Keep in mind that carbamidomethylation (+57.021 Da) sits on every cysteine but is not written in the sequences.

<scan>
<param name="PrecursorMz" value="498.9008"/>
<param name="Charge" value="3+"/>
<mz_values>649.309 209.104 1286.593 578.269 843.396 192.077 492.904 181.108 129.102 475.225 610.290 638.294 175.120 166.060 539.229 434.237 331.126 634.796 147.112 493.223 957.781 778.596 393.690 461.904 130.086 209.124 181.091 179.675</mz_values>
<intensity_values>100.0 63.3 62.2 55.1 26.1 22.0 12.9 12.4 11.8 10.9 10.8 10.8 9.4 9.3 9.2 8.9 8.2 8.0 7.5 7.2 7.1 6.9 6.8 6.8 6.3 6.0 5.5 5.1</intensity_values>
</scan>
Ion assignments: 175.120 y1, 578.269 y5, 649.309 y6, 393.690 y7(2+), 843.396 y8, 1286.593 y12, 475.225 y13(3+), 209.104 b2, 539.229 b5, 634.796 y12-H2O(2+), 181.108 a2, 492.904 parent-H2O(3+), 493.223 parent-NH3(3+), 331.126 internal SQD
Possible identities: {"AHSQDLGHAGSCVR": 0.99}
PTMs: only the fixed ones | Chemical formula: C59H95N23O21S | Calculated mass: 1493.6794 Da | Precursor error: +0.8 ppm | Share of listed intensity explained: 76% | Stretches of unproven order: S3-D5, G10-V13

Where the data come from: The study's record names Spodoptera frugiperda and Trichoplusia ni. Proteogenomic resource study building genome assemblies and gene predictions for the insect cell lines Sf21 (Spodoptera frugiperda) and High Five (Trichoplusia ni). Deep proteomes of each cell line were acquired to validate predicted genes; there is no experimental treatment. Cleavage enzyme: trypsin. Processing: isotope clusters collapsed and converted to charge 1; other peaks left as measured.